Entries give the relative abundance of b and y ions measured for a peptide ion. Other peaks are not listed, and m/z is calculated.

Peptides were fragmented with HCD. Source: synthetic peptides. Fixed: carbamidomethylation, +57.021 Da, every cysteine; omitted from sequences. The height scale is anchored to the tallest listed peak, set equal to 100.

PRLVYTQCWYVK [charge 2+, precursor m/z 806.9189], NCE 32
(147.113, 100) <y1>
(1367.656, 71) <b10>
(1204.593, 69) <b9>
(246.181, 63) <y2>
(1018.514, 50) <b8>
(509.761, 40) <b8 2+>
(858.483, 40) <b7>
(409.245, 36) <y3>
(1466.725, 34) <b11>
(684.332, 29) <b10 2+>
(602.800, 28) <b9 2+>
(254.161, 26) <b2>
(629.377, 21) <b5>
(466.314, 20) <b4>
(1147.524, 17) <y8>
(730.425, 16) <b6>
(429.745, 14) <b7 2+>
(595.324, 11) <y4>
(755.354, 10) <y5>
(733.866, 8) <b11 2+>
(1359.677, 8) <y10>
(367.245, 6) <b3>
(1246.593, 6) <y9>

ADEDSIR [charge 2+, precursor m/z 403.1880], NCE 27
(619.305, 100) <y5>
(490.262, 57) <y4>
(734.332, 54) <y6>
(187.071, 46) <b2>
(375.235, 42) <y3>
(175.119, 22) <y1>
(288.203, 7) <y2>
(367.669, 3) <y6 2+>
(316.114, 2) <b3>

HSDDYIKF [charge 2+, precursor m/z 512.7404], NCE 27
(731.299, 100) <b6>
(618.215, 51) <b5>
(294.181, 41) <y2>
(166.086, 25) <y1>
(455.152, 12) <b4>
(887.415, 12) <y7>
(225.098, 11) <b2>
(859.394, 11) <b7>
(800.383, 6) <y6>
(407.265, 4) <y3>
(570.329, 4) <y4>
(430.201, 3) <b7 2+>
(340.125, 2) <b3>

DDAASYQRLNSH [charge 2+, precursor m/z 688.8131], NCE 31
(156.077, 100) <y1>
(302.098, 81) <b3>
(1004.491, 60) <y8>
(231.061, 50) <b2>
(573.786, 36) <y10 2+>
(243.109, 32) <y2>
(917.459, 28) <y7>
(1221.549, 25) <b11>
(754.395, 24) <y6>
(1075.528, 23) <y9>
(502.749, 22) <y8 2+>
(538.268, 22) <y9 2+>
(373.135, 20) <b4>
(1134.517, 20) <b10>
(626.337, 14) <y5>
(631.300, 13) <y11 2+>
(357.152, 12) <y3>
(907.390, 9) <b8>
(460.167, 8) <b5>
(1020.474, 8) <b9>
(1146.565, 7) <y10>
(459.233, 5) <y7 2+>
(470.236, 5) <y4>
(454.199, 3) <b8 2+>

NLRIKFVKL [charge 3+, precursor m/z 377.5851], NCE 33
(260.197, 100) <y2>
(132.102, 67) <y1>
(384.235, 36) <b3>
(506.334, 27) <y4>
(625.414, 26) <b5>
(772.483, 26) <b6>
(452.311, 23) <y7 2+>
(359.265, 19) <y3>
(386.745, 16) <b6 2+>
(500.327, 11) <b8 2+>
(508.853, 11) <y8 2+>
(871.551, 10) <b7>
(228.134, 9) <b2>
(497.319, 7) <b4>
(634.429, 7) <y5>
(436.279, 6) <b7 2+>

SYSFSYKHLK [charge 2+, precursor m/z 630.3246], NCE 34
(1009.547, 100) <y8>
(251.103, 77) <b2>
(775.446, 73) <y6>
(397.256, 61) <y3>
(147.113, 41) <y1>
(922.515, 40) <y7>
(338.135, 31) <b3>
(505.277, 28) <y8 2+>
(260.197, 27) <y2>
(688.414, 24) <y5>
(525.351, 17) <y4>
(461.761, 9) <y7 2+>
(388.227, 7) <y6 2+>
(586.809, 7) <y9 2+>

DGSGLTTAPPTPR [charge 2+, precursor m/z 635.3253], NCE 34
(567.325, 100) <y5>
(840.457, 43) <y8>
(739.410, 29) <y7>
(638.362, 24) <y6>
(317.109, 11) <b4>
(272.172, 9) <y2>
(430.193, 6) <b5>
(470.272, 6) <y4>
(175.119, 5) <y1>
(173.056, 4) <b2>
(260.088, 3) <b3>
(953.541, 3) <y9>
(1010.563, 3) <y10>
(531.241, 2) <b6>
(373.219, 1) <y3>

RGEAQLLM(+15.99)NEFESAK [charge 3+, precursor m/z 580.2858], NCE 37
(542.268, 100) <b5>
(655.352, 89) <b6>
(768.436, 25) <b7>
(305.182, 24) <y3>
(581.293, 23) <y5>
(414.210, 22) <b4>
(824.378, 22) <y7>
(971.414, 13) <y8>
(434.225, 12) <y4>
(147.113, 11) <y1>
(343.172, 9) <b3>
(710.336, 9) <y6>
(271.638, 7) <b5 2+>
(218.150, 6) <y2>
(915.472, 5) <b8>
(328.180, 4) <b6 2+>
(1084.498, 2) <y9>
(384.722, 1) <b7 2+>

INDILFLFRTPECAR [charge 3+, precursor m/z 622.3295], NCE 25
(819.427, 100) <y13 2+>
(705.372, 97) <y11 2+>
(876.448, 79) <y14 2+>
(648.830, 56) <y10 2+>
(761.914, 29) <y12 2+>
(343.161, 24) <b3>
(575.295, 18) <y9 2+>
(228.134, 16) <b2>
(518.753, 11) <y8 2+>
(456.245, 9) <b4>
(569.329, 3) <b5>
(632.282, 3) <y5>
(445.219, 2) <y7 2+>
(716.398, 2) <b6>
(733.330, 1) <y6>